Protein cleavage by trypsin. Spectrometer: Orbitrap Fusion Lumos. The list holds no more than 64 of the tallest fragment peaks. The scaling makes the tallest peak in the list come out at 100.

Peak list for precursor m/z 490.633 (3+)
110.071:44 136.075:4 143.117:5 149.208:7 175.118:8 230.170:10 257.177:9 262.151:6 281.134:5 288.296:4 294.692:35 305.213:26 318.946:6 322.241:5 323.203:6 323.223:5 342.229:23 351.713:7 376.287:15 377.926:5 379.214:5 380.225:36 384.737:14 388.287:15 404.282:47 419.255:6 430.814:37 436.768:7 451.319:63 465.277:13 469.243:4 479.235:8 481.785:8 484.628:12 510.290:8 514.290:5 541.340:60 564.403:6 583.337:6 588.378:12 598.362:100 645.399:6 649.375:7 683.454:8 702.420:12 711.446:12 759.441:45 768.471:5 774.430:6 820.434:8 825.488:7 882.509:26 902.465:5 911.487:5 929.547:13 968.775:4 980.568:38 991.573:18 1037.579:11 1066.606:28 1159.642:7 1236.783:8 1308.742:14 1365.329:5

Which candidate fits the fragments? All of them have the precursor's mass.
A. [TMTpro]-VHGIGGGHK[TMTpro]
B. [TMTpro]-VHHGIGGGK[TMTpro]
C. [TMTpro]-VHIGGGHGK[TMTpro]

Best fit: A
Totals of matched b and y ions: 22 for A, 8 for B and 18 for C.

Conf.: 0.99
Ions assigned:
110.071 immonium H
294.692 y2^2
305.213 tag ion
323.203 y3^2
351.713 y4^2
376.287 a1
380.225 y5^2
384.737 b5^2
404.282 b1
436.768 y6^2
451.319 y1
465.277 y7^2
484.628 p-H2O^3
510.290 b8^2
541.340 b2
588.378 y2
598.362 b3
645.399 y3
683.454 a4
702.420 y4
711.446 b4
759.441 y5
768.471 b5
825.488 b6
882.509 b7
929.547 y7
1066.606 y8